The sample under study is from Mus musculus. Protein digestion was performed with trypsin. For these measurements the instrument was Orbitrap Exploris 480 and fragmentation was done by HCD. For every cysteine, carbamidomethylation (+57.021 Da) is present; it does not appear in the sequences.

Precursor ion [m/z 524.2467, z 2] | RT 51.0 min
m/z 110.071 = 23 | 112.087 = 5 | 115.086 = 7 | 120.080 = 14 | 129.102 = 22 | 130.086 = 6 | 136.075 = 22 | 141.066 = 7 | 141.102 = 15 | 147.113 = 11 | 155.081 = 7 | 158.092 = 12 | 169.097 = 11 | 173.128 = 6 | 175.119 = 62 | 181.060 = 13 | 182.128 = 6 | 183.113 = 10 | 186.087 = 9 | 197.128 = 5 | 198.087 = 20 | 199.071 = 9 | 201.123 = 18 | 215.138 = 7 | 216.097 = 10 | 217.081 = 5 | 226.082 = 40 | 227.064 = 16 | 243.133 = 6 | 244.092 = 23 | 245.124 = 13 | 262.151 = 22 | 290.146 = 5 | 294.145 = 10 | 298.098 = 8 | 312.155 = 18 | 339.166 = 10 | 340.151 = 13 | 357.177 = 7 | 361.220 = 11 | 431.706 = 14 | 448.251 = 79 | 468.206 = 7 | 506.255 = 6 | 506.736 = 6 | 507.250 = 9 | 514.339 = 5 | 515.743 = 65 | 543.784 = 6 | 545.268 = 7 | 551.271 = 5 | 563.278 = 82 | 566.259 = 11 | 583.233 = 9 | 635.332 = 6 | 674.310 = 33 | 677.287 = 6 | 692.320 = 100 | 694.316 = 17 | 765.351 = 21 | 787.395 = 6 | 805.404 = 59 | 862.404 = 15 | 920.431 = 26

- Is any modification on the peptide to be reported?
  No reportable modification.

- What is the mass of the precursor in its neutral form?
  The calculation (m/z − 1.00728) × 2 returns 1046.479 Da.

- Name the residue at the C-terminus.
  That is arginine (R).

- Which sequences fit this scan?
  GGAPAQFEDR
P(correct): 99%
Close rivals: -

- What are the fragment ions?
  112.087 → R-NH3 immonium
120.080 → F immonium
158.092 → a3
175.119 → y1
186.087 → b3
290.146 → y2
431.706 → y7++
566.259 → y4
677.287 → y5-NH3
694.316 → y5
765.351 → y6
862.404 → y7